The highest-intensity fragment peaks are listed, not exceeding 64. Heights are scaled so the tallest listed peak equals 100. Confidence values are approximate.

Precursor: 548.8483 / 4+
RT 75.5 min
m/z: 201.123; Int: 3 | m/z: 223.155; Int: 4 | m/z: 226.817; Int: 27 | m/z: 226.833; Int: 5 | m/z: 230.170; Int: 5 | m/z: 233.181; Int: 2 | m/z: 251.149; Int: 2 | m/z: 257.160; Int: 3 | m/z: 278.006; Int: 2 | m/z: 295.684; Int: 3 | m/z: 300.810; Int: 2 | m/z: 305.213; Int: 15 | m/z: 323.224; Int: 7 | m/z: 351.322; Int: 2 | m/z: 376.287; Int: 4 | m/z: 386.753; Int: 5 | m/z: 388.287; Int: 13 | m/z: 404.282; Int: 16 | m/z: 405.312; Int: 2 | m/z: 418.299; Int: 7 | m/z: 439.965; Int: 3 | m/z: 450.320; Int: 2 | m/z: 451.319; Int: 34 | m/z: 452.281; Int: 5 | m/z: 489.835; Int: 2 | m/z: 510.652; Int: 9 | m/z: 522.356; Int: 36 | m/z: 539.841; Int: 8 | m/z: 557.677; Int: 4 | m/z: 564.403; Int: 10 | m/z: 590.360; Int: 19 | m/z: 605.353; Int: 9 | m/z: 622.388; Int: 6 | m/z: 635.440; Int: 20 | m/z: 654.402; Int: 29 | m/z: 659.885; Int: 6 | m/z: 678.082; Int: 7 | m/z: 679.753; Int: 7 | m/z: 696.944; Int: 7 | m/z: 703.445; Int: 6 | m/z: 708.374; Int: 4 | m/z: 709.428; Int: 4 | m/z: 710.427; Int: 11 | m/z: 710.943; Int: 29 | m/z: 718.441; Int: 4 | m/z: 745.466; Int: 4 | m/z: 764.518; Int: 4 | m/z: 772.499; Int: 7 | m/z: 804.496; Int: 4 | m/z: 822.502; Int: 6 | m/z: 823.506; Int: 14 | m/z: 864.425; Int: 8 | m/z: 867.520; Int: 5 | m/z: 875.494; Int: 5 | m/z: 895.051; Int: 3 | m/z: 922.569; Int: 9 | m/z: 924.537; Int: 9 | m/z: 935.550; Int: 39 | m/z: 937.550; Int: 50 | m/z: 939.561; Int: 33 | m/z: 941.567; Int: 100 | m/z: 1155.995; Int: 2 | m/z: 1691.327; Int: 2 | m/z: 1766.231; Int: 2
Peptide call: (tmtpro)-VWIGDK(tmtpro)LHLAK(tmtpro)
Certainty: confident, 99%
Also possible: nothing close
Modifications: a TMTpro tag on the N-terminus, a TMTpro tag on K6 and a TMTpro tag on K11
Molecular formula: C85[13C]21H173N19[15N]6O23
Calculated monoisotopic mass: 2191.3663 Da
Intensity explained: 35%
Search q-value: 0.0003
Residues the ladder does not order: G4-D5
What each peak is: 305.213 = tag ion | 376.287 = a1 | 386.753 = y4(2+) | 404.282 = b1 | 439.965 = y6(3+) | 451.319 = y1 | 522.356 = y2 | 557.677 = b9(3+) | 590.360 = b2 | 605.353 = GDK(tmtpro) internal | 635.440 = y3 | 654.402 = b6(2+) | 703.445 = b3 | 710.943 = b7(2+) | 718.441 = IGDK(tmtpro) internal | 745.466 = y8(2+) | 772.499 = y4 | 875.494 = b5 | 895.051 = y10(2+)

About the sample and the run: The biological source of the sample is Bdellovibrio bacteriovorus HD100. The sample: strain: HD100 and K-12 MG1655; material: cell pellet; genotype: wild type; medium: Ca/HEPES buffer. The protease here was trypsin. The instrument in this experiment was Orbitrap Fusion Lumos.